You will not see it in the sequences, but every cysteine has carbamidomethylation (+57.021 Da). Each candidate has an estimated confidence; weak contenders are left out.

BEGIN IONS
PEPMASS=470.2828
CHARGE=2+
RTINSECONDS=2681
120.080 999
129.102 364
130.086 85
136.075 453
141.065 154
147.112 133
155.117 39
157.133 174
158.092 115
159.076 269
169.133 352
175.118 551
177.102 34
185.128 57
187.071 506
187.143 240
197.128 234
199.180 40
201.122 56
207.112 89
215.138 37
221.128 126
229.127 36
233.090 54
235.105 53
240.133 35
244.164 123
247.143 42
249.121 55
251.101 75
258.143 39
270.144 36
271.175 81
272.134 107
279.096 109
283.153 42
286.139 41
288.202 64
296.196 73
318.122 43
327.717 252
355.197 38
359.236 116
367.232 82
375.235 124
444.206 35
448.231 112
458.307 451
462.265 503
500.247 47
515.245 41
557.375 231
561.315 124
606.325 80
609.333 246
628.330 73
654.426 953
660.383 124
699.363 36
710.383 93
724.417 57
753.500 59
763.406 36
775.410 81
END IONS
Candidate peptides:
1. GEVPVVAIR [confident]
Formula: C42H74N12O12; Precursor error: -4.1 ppm; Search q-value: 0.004; Cleavage: one end was not made by the enzyme; Order not fixed by the main ion series: G1-E2
Peak labels: 654.426 [y6], 175.118 [y1], 187.071 [b2], 458.307 [y4], 159.076 [a2], 327.717 [y6^2], 557.375 [y5], 359.236 [y3], 158.092 [y1-NH3], 367.232 [int(PVVA)], 271.175 [y2-NH3], 296.196 [int(VPV)], 288.202 [y2], 753.500 [y7], 286.139 [b3], 258.143 [a3]

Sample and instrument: The sample was taken from Mus musculus. Conditions of this sample: material: male germ cells; fraction: fraction 2. Protein digestion was performed with trypsin. Instrument: Q Exactive HF, HCD.